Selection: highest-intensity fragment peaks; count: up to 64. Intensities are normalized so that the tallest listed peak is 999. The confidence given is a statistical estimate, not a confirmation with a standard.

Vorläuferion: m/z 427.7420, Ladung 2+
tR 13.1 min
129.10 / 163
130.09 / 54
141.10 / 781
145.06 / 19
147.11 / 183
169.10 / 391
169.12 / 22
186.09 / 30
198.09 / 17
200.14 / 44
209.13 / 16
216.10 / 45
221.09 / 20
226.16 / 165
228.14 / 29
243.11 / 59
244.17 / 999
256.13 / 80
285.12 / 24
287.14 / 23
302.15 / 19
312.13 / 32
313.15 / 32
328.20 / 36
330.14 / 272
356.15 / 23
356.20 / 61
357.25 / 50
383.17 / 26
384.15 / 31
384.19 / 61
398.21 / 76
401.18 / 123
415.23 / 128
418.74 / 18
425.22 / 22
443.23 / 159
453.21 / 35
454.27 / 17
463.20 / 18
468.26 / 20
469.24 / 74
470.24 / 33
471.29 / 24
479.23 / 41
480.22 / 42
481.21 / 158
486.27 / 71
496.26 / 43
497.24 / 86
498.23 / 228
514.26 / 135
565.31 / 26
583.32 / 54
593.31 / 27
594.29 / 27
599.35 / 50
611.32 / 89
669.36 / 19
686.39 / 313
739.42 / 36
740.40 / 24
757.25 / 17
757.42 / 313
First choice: PASGANIPK
ID confidence: 99%
Modified residues: none
Precursor mass error: +4.3 ppm
Matched intensity: 78%
Bonds covered: 8 of 8
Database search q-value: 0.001
Protein: Triacylglycerol hydrolase DDHD2 (DDHD2, O94830)
Residues: 457-465
Identified fragments:
129.10 / 163 (y1-H2O)
130.09 / 54 (y1-NH3)
141.10 / 781 (a2)
145.06 / 19 (SG internal)
147.11 / 183 (y1)
169.10 / 391 (b2)
169.12 / 22 (n/a)
186.09 / 30 (AN internal)
198.09 / 17 (ASG-H2O internal)
200.14 / 44 (n/a)
209.13 / 16 (n/a)
216.10 / 45 (ASG internal)
221.09 / 20 (n/a)
226.16 / 165 (y2-H2O)
228.14 / 29 (a3)
243.11 / 59 (GAN internal)
244.17 / 999 (y2)
256.13 / 80 (b3)
285.12 / 24 (n/a)
287.14 / 23 (ASGA internal)
302.15 / 19 (n/a)
312.13 / 32 (n/a)
313.15 / 32 (b4)
328.20 / 36 (n/a)
330.14 / 272 (SGAN internal)
356.15 / 23 (n/a)
356.20 / 61 (n/a)
357.25 / 50 (y3)
383.17 / 26 (n/a)
384.15 / 31 (n/a)
384.19 / 61 (b5)
398.21 / 76 (n/a)
401.18 / 123 (n/a)
415.23 / 128 (n/a)
418.74 / 18 (parent-H2O^2+)
425.22 / 22 (n/a)
443.23 / 159 (n/a)
453.21 / 35 (n/a)
454.27 / 17 (y4-NH3)
463.20 / 18 (n/a)
468.26 / 20 (n/a)
469.24 / 74 (n/a)
470.24 / 33 (a6)
471.29 / 24 (y4)
479.23 / 41 (n/a)
480.22 / 42 (b6-H2O)
481.21 / 158 (b6-NH3)
486.27 / 71 (n/a)
496.26 / 43 (n/a)
497.24 / 86 (n/a)
498.23 / 228 (b6)
514.26 / 135 (n/a)
565.31 / 26 (n/a)
583.32 / 54 (a7)
593.31 / 27 (b7-H2O)
594.29 / 27 (b7-NH3)
599.35 / 50 (y6)
611.32 / 89 (b7)
669.36 / 19 (y7-NH3)
686.39 / 313 (y7)
739.42 / 36 (y8-H2O)
740.40 / 24 (y8-NH3)
757.25 / 17 (n/a)
757.42 / 313 (y8)

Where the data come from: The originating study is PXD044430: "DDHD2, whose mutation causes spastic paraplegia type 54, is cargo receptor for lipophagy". Species of origin: Homo sapiens. The sample: strain: 293T; material: cell lysate; genotype: FLAG-DDHD2 overexpression; treatment: oleic acid; extract: anti-FLAG immunoprecipitation. Cleavage enzyme: trypsin. Fragmentation: HCD; instrument: Orbitrap Fusion Lumos.